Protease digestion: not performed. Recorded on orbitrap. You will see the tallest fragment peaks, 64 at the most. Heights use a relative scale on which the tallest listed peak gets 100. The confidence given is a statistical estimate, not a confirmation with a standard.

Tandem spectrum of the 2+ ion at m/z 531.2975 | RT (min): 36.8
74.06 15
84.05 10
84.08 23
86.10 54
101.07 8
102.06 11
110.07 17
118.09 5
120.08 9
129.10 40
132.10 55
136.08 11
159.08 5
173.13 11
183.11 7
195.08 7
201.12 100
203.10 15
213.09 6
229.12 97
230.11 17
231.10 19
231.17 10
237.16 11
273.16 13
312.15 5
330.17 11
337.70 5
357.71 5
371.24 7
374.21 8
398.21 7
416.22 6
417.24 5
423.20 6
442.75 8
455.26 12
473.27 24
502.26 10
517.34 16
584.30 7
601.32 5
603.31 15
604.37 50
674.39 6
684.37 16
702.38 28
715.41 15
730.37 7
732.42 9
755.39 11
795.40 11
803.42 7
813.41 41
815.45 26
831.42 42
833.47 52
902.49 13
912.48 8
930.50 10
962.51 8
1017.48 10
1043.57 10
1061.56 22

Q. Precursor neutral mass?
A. The neutral mass is 1060.580 Da, from (m/z − 1.00728) × 2.

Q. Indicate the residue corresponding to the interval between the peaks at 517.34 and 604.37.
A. The difference is 87.03, which corresponds to serine (S), residue mass 87.03.

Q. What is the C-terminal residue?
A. Leucine or isoleucine, L/I.

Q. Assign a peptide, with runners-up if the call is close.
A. VETQSGKTVI (99%)

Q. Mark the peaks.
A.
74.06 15 imm(T)
84.05 10 imm(E-H2O)
84.08 23 imm(K-NH3)
86.10 54 imm(L/I)
101.07 8 imm(Q)
102.06 11 imm(E)
110.07 17 n/a
118.09 5 n/a
120.08 9 n/a
129.10 40 n/a
132.10 55 y1
136.08 11 n/a
159.08 5 n/a
173.13 11 n/a
183.11 7 n/a
195.08 7 n/a
201.12 100 a2
203.10 15 internal ET-CO
213.09 6 internal ET-H2O
229.12 97 b2
230.11 17 internal TQ
231.10 19 internal ET
231.17 10 y2
237.16 11 n/a
273.16 13 internal SGK
312.15 5 b3-H2O
330.17 11 b3
337.70 5 n/a
357.71 5 y7-H2O++
371.24 7 n/a
374.21 8 internal SGKT
398.21 7 n/a
416.22 6 b8++
417.24 5 y8++
423.20 6 n/a
442.75 8 n/a
455.26 12 n/a
473.27 24 n/a
502.26 10 n/a
517.34 16 y5
584.30 7 n/a
601.32 5 n/a
603.31 15 n/a
604.37 50 y6
674.39 6 n/a
684.37 16 n/a
702.38 28 a7
715.41 15 y7-NH3
730.37 7 b7
732.42 9 n/a
755.39 11 n/a
795.40 11 n/a
803.42 7 n/a
813.41 41 b8-H2O
815.45 26 y8-H2O
831.42 42 b8
833.47 52 y8
902.49 13 n/a
912.48 8 b9-H2O
930.50 10 b9
962.51 8 y9
1017.48 10 n/a
1043.57 10 n/a
1061.56 22 n/a

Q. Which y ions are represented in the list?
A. y1, y2, y5, y6, y8 and y9.

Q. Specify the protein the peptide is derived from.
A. Neuroblast differentiation-associated protein AHNAK (AHNAK, Q09666), residues 197 to 206.

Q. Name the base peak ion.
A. Peak m/z 201.12 -> a2: the first 2 residues (VE), charge 1+, minus CO.